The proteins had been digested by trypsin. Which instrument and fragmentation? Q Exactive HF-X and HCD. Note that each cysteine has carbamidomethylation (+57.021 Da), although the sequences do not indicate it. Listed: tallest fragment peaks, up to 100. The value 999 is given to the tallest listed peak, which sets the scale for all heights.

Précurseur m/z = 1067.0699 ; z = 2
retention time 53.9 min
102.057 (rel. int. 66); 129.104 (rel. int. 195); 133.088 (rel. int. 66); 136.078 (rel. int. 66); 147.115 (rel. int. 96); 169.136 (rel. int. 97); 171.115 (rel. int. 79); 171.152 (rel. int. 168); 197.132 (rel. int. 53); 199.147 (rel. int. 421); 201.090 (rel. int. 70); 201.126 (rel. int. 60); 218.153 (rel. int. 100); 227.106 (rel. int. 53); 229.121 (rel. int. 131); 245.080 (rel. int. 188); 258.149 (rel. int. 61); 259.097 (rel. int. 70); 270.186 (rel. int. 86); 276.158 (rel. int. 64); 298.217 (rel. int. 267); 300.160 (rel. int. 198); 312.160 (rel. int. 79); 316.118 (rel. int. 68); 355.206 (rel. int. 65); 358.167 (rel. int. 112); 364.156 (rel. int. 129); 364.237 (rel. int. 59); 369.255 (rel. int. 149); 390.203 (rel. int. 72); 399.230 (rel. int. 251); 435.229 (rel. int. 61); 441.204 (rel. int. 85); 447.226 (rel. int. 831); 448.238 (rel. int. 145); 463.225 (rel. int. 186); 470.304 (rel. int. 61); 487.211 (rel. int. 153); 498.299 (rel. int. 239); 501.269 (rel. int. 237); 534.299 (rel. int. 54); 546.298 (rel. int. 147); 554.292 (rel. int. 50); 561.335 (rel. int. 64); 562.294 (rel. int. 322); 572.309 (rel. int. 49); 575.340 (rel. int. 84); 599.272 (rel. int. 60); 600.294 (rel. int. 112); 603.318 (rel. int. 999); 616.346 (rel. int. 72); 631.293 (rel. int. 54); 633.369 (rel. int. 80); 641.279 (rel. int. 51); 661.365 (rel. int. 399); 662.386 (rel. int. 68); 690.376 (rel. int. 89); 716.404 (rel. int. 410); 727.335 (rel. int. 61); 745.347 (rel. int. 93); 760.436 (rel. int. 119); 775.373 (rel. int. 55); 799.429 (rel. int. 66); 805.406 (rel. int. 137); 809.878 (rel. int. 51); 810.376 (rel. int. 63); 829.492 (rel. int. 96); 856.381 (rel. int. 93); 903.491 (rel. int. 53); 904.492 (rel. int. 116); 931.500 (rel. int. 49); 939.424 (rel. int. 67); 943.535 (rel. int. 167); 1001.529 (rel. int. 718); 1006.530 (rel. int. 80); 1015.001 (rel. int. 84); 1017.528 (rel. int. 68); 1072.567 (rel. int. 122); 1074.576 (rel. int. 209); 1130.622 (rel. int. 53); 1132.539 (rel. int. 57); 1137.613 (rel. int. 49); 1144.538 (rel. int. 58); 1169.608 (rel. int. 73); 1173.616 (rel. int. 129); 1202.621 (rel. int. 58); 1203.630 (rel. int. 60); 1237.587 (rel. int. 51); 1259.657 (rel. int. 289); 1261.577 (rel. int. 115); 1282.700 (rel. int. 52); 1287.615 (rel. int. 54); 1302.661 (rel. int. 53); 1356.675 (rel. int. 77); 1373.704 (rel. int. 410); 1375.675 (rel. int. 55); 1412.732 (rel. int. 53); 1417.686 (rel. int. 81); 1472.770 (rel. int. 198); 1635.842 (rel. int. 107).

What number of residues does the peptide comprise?
Residue count: 20.

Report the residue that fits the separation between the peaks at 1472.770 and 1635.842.
The gap equals 163.072 and corresponds to tyrosine (Y), which has a residue mass of 163.063.

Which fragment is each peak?
- y1, 147.12
- y2, 276.16
- y3, 390.20
- y4, 447.23
- y5, 546.30
- y6, 603.32
- y7, 716.40
- y8, 829.49
- y9, 943.54
- y10, 1074.58
- y12, 1259.66
- y13, 1373.70
- y14, 1472.77
- y15, 1635.84
- y19++, 1017.53
- b2, 199.15
- b3, 298.22
- b4, 369.26
- b5, 498.30
- b6, 661.37
- b7, 760.44
- b9, 931.50
- y1-H2O, 129.10
- y2-H2O, 258.15
- y13-NH3, 1356.68
- b12-NH3, 1287.62
- a2, 171.15
- a5, 470.30
- a6, 633.37
- internal VA, 171.12
- internal AE, 201.09
- internal VVA, 270.19
- internal VAE, 300.16
- internal AEY, 364.16
- internal VVAE, 399.23
- internal VAEY, 463.23
- imm E, 102.06
- imm Y, 136.08

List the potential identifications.
VVVAEYVNGQMNIIGVGNEK
Confidence: almost certain
Not ruled out: none
Further peaks fit a co-eluting peptide: ILHTLTNMGPSPEPNLTVLYSSKEPVGFR (3+, m/z 1066.58): b3 364.24, y5 575.34, y10 1169.61, y11 1282.70